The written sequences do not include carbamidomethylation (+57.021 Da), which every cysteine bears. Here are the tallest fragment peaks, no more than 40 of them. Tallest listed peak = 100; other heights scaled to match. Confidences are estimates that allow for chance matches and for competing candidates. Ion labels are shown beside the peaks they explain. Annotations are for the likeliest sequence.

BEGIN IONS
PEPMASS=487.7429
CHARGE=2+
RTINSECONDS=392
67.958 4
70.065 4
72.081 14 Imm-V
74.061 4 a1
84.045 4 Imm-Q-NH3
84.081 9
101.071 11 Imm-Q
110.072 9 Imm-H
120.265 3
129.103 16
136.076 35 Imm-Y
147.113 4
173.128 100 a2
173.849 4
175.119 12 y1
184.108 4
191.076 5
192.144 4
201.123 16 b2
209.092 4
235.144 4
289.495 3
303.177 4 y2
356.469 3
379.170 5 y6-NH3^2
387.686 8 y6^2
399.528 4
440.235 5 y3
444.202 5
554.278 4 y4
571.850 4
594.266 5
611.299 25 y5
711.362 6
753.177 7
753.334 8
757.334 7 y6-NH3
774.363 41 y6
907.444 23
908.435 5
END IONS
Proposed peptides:
1. TVYGNHQR - secure, 99%
Mods: none
Theoretical neutral mass: 973.4730 Da
Error: -1.8 ppm
Share of listed intensity explained: 69%
From protein: acetate--CoA ligase (PF3D7_0627800, C6KTB4)
Location: 770-777
Species: Plasmodium falciparum
Observed mass: 973.471 Da

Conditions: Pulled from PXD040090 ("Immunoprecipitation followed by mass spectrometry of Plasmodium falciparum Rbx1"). Sample species: Plasmodium falciparum 3D7. Experimental condition: genotype: episomal PfRbx1-myc expression; treatment: Myc-Trap immunoprecipitation; extract: anti-Myc immunoprecipitate eluate. The protease used was trypsin. The instrument was Q Exactive HF, and the fragmentation method was HCD.